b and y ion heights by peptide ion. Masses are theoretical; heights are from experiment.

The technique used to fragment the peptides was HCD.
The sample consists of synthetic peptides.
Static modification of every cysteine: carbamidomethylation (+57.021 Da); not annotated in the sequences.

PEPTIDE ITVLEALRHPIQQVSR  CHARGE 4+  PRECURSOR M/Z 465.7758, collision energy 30
mz:175.119 ab:40 y1;
mz:215.139 ab:130 b2;
mz:262.151 ab:40 y2;
mz:314.207 ab:30 b3;
mz:361.219 ab:40 y3;
mz:414.240 ab:180 y7++;
mz:478.604 ab:20 y12+++;
mz:482.770 ab:20 y8++;
mz:489.278 ab:70 y4;
mz:516.299 ab:210 y13+++;
mz:517.311 ab:20 b9++;
mz:549.321 ab:220 y14+++;
mz:560.820 ab:60 y9++;
mz:565.838 ab:20 b10++;
mz:583.004 ab:200 y15+++;
mz:617.337 ab:330 y5;
mz:652.881 ab:320 y11++;
mz:717.402 ab:709 y12++;
mz:730.421 ab:40 y6;
mz:773.944 ab:999 y13++;
mz:823.478 ab:30 y14++;
mz:827.473 ab:70 y7;
mz:964.532 ab:30 y8

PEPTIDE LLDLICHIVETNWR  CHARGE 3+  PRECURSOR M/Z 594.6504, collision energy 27
mz:227.175 ab:110 b2;
mz:342.202 ab:80 b3;
mz:455.286 ab:20 b4;
mz:527.775 ab:50 y8++;
mz:576.289 ab:30 y4;
mz:607.790 ab:130 y9++;
mz:664.332 ab:120 y10++;
mz:705.331 ab:60 y5;
mz:720.874 ab:130 y11++;
mz:778.388 ab:999 y12++;
mz:804.400 ab:100 y6;
mz:834.930 ab:240 y13++;
mz:865.460 ab:10 b7;
mz:917.484 ab:50 y7;
mz:1054.543 ab:30 y8;
mz:1214.573 ab:30 y9

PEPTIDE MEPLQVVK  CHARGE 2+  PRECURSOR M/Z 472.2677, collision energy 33
mz:147.113 ab:200 y1;
mz:246.181 ab:110 y2;
mz:261.090 ab:529 b2;
mz:342.226 ab:999 y6++;
mz:345.250 ab:150 y3;
mz:473.308 ab:200 y4;
mz:586.392 ab:180 y5;
mz:683.445 ab:929 y6;
mz:812.488 ab:50 y7

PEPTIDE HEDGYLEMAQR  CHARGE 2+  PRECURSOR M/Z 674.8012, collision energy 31
mz:175.119 ab:150 y1;
mz:267.109 ab:759 b2;
mz:303.178 ab:40 y2;
mz:374.215 ab:60 y3;
mz:382.136 ab:160 b3;
mz:439.157 ab:40 b4;
mz:505.255 ab:200 y4;
mz:602.221 ab:110 b5;
mz:634.298 ab:160 y5;
mz:715.305 ab:60 b6;
mz:747.382 ab:230 y6;
mz:844.347 ab:80 b7;
mz:910.445 ab:80 y7;
mz:967.467 ab:500 y8;
mz:975.388 ab:30 b8;
mz:1046.425 ab:30 b9;
mz:1082.494 ab:999 y9;
mz:1174.483 ab:20 b10;
mz:1211.536 ab:669 y10